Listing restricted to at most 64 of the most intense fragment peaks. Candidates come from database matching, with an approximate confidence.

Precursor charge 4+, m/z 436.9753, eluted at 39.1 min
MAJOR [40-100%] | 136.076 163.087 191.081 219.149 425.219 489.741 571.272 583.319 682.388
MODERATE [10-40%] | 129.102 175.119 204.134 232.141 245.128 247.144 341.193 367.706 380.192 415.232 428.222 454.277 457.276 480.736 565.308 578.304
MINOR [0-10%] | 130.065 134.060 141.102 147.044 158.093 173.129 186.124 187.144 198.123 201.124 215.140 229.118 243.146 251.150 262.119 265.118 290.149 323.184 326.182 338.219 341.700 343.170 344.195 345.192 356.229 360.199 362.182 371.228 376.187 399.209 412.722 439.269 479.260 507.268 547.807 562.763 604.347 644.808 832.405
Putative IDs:
- GK[+57.0215]ITFYEDRAFQGR (40%)
- [+57.0215]-GKITFYEDRAFQGR (30%)
- anything else (30%)
Same sequence; the site is what is uncertain.
Neutral mass: 1743.872 Da
Fragment matches under the best match:
y1 175.119
y2 232.141
y3 360.199
y4 507.268
y5 578.304
y6 2+ 367.706
y7 2+ 425.219
y8 2+ 489.741
y9 2+ 571.272
y10 2+ 644.808
b2 243.146
b3 356.229
b4 457.276
b5 604.347
y1-NH3 158.093
y3-NH3 343.170
y7-NH3 832.405
y8-H2O 2+ 480.736
y9-NH3 2+ 562.763
b3-H2O 338.219
b4-H2O 439.269
internal IT-CO 187.144
internal IT 215.140
imm Y 136.076

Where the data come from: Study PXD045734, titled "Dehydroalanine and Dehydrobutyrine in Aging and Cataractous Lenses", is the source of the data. Sample species: Homo sapiens. Experimental condition: material: lens fiber cells; extract: urea-insoluble fraction; lens region: outer nucleus. The sample was digested using trypsin. Recorded with HCD fragmentation (instrument: Q Exactive).